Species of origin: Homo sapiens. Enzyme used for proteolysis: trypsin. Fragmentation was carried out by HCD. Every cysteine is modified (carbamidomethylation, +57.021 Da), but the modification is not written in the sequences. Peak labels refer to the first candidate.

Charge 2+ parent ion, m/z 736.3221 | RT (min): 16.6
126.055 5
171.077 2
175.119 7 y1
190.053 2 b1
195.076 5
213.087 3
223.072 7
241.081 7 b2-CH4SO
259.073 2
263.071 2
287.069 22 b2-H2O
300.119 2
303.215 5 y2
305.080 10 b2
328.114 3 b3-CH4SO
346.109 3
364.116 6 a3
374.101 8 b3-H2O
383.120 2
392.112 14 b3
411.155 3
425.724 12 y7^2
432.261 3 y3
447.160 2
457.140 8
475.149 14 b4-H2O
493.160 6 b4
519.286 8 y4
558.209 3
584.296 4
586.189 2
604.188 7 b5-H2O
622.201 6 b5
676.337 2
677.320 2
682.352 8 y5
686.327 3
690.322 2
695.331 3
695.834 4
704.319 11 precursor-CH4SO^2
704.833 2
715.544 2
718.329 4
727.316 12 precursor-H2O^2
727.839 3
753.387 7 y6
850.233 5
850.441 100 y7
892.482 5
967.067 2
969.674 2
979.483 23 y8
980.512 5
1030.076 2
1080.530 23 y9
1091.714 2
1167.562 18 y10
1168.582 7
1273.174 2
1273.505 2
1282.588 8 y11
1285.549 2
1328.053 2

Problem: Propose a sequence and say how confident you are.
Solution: [+42.0106]-M[+15.9949]DSTEPAYSEKR
Reliability: secure, 99%

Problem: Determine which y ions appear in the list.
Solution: y1, y2, y3, y4, y5, y6, y7, y8, y9, y10 and y11.